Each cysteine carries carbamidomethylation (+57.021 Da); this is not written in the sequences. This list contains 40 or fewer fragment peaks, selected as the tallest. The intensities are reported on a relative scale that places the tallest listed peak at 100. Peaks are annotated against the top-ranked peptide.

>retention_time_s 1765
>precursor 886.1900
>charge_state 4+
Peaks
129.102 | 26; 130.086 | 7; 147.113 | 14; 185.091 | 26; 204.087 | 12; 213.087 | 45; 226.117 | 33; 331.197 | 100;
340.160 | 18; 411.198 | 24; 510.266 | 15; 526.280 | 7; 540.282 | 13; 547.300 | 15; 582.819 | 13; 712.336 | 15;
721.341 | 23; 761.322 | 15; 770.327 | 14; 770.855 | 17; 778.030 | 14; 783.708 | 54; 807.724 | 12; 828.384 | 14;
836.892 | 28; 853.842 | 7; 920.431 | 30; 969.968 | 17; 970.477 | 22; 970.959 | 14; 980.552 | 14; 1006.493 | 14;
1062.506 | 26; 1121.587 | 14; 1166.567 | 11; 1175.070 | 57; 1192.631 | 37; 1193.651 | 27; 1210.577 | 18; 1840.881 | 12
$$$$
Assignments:
- 331.197: y3
- 1175.070: b22 2+
- 783.708: y21 3+
- 213.087: b2
- 1192.631: b11
- 226.117: PQ internal
- 920.431: y16 2+
- 185.091: a2
- 129.102: y1-H2O
- 1062.506: y19 2+
- 411.198: APQN internal
- 970.477: y17 2+ iso1
- 340.160: PQN internal
- 1210.577: y22 2+
- 969.968: y17 2+
- 510.266: PQNAV internal
- 147.113: y1
- 1121.587: b10
- 1166.567: b22-NH3 2+
- 130.086: y1-NH3
Best match: PDPSQKQNLLAPQNAVSSEETNDFKQETLPSK selected as M+1 (prob. 85%); none of these (prob. 15%)
Formula: C151H242N42O56
Calculated monoisotopic mass: 3539.7380 Da
Explained intensity: 67%
Bond coverage: 9 of 31
Protein: Osteopontin (SPP1, P10451)
Protein's organism: Homo sapiens
Neutral mass: 3540.731 Da (M+1 peak)
Order not shown by the fragments: P1-D2, P3-L10, P12-Q13, N14-A15, S17-N22, D23-L29, P30-S31

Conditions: The sample originates from Homo sapiens. The sample: material: urine; clinical group: healthy; extract: protein fraction (ultrafiltration retentate, digested); fraction: fraction 6; method: LC-MS/MS, Q Exactive. The spectra were recorded with HCD fragmentation.